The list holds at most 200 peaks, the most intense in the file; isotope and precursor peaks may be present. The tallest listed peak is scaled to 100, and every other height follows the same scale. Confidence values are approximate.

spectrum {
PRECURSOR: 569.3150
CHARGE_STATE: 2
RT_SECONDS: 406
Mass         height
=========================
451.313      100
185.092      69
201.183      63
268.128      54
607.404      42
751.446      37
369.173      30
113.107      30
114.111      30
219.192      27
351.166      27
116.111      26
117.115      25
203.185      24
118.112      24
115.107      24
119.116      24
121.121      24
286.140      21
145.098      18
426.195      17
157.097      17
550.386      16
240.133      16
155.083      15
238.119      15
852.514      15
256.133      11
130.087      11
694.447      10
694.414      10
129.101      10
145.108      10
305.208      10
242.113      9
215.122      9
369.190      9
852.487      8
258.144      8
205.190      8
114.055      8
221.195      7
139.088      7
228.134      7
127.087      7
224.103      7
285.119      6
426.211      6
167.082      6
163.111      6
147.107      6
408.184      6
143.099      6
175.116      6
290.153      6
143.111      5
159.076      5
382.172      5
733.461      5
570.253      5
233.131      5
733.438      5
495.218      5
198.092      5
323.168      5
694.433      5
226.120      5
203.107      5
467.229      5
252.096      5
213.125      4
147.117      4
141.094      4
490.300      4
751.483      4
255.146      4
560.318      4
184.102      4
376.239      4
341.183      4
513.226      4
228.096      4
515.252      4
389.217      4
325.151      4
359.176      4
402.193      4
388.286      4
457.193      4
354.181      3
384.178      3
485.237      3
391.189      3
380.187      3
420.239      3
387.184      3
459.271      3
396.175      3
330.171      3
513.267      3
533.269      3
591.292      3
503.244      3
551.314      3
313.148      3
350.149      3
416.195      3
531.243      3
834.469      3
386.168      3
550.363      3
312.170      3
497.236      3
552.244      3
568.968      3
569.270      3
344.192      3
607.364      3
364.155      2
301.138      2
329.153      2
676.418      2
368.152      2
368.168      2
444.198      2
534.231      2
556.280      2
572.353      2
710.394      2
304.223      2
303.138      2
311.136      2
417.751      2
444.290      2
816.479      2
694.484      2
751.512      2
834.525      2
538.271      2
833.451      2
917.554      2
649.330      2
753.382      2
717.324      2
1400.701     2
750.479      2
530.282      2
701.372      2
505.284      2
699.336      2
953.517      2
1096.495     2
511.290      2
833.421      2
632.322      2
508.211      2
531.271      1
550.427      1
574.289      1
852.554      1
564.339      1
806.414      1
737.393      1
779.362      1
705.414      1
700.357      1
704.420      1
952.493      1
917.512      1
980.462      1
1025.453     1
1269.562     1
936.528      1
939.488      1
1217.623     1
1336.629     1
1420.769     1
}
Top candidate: [+42.0106]-AATTGSGVK[+304.2054]
Match probability: 99%
Lower-ranked matches: none close
PTMs: acetylation on the N-terminus and an iTRAQ 8-plex tag on K9
Chemical formula: C41[13C]7H84N13[15N]O17
Calculated monoisotopic mass: 1136.6344 Da
Precursor error: -16.7 ppm
Share of listed intensity explained: 47%
Bonds covered: 7 of 8
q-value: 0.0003
Observed mass: 1136.615 Da
Peak identities:
y1+ 451.313
y2+ 550.386
y3+ 607.404
y4+ 694.447
y5++ 376.239
y6+ 852.514
b2+ 185.092
b3+ 286.140
b4+ 387.184
b6+ 531.243
y4-H2O+ 676.418
y5-H2O+ 733.461
y6-H2O++ 417.751
y7-NH3+ 936.528
b2-H2O+ 167.082
b3-H2O+ 268.128
b4-H2O+ 369.173
b5-H2O+ 426.195
b6-H2O+ 513.226
a2+ 157.097
a3+ 258.144
a6+ 503.244
precursor-H2O++ 560.318
internal TG 159.076
tag reporter 113.107
tag reporter 114.111
tag reporter 115.107
tag reporter 116.111
tag reporter 117.115
tag reporter 118.112
tag reporter 119.116
tag reporter 121.121

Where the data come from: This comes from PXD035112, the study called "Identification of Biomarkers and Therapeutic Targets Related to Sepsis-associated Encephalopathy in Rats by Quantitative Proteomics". Biological source: Rattus norvegicus. Experimental condition: strain: Sprague-Dawley; material: whole brain tissue; time: 24 h after surgery; mixed groups: cecal ligation and puncture sepsis and sham surgery. The digestion used trypsin. MS/MS acquired on TripleTOF 5600.